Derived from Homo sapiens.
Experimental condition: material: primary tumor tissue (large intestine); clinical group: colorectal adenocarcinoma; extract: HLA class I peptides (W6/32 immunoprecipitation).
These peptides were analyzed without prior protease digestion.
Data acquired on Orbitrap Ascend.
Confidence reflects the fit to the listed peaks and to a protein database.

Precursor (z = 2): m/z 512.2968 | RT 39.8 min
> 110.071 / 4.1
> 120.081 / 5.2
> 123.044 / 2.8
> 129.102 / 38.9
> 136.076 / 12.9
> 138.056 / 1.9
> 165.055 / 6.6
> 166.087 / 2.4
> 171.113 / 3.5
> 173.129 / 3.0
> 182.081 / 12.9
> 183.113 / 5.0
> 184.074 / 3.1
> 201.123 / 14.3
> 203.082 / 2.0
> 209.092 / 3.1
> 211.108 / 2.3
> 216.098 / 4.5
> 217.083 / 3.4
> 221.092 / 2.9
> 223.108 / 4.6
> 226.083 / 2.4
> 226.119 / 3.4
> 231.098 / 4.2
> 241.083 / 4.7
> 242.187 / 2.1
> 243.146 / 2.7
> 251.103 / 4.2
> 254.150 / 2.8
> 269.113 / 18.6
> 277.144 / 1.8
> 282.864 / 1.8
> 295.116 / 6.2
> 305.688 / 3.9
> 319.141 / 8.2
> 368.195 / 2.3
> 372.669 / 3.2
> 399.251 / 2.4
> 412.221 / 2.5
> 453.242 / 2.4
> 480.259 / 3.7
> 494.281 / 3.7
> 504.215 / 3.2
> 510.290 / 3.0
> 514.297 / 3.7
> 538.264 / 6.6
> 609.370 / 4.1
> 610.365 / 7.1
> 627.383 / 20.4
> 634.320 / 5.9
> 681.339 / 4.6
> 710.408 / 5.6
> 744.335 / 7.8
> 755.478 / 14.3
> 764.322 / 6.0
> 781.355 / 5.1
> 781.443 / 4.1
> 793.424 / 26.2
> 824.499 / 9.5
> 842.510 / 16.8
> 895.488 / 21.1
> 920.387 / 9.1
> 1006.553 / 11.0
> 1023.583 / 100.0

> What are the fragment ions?
  182.081 y1 +Y
  269.113 y2 +S
  510.290 y4 +LK
  710.408 y6 +SL
  781.443 y7 +A
  895.488 y8 +N
  243.146 b2 +KN
  514.297 b5 +ASL
  627.383 b6 +L
  755.478 b7 +K
  842.510 b8 +S
  251.103 y2-18
  226.119 b2-17
  609.370 b6-18
  824.499 b8-18
  1023.583 p
  136.076 immonium Y

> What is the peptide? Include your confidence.
  KNASLLKSY [99%]

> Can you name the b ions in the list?
b2, b5, b6, b7 and b8.

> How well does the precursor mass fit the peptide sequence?
m/z (calc) = 512.2953; error = +2.9 ppm.

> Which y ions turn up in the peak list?
y1, y2, y4, y6, y7 and y8.

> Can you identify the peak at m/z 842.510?
What appears at m/z 842.510 is b8, namely the first 8 residues (KNASLLKS), charge 1+.